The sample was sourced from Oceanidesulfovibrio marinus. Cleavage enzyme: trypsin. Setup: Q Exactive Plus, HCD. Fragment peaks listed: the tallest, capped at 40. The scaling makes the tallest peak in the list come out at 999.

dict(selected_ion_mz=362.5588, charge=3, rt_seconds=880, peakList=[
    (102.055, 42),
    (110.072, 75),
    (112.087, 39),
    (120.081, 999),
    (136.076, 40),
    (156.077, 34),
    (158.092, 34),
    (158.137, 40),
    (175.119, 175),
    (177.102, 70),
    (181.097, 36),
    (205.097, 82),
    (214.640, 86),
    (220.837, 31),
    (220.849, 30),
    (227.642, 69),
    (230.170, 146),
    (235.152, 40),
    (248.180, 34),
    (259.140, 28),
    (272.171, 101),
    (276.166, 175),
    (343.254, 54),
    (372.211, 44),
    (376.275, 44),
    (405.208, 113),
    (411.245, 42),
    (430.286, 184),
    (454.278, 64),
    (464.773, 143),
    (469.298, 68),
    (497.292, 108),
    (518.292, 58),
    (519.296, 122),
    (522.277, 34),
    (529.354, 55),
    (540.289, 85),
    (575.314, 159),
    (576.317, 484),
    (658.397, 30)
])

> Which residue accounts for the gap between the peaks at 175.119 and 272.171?
Gap of 97.052 observed, consistent with residue mass 97.053 for proline (P).

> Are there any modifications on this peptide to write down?
Yes, it is modified: a TMT 6/10/11-plex tag on the N-terminus.

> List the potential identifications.
(tmt)-ISVERPR - very high, 99%

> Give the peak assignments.
175.119 -> y(1)+, 272.171 -> y(2)+, 214.640 -> y(3)++, 372.211 -> y(6)++, 343.254 -> b(1)+, 430.286 -> b(2)+, 529.354 -> b(3)+, 658.397 -> b(4)+, 158.092 -> y(1)-NH3+, 411.245 -> y(3)-NH3+, 540.289 -> y(4)-NH3+, 102.055 -> E immonium, 112.087 -> R-NH3 immonium, 230.170 -> cleaved tag

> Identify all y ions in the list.
y1, y2, y3 and y6.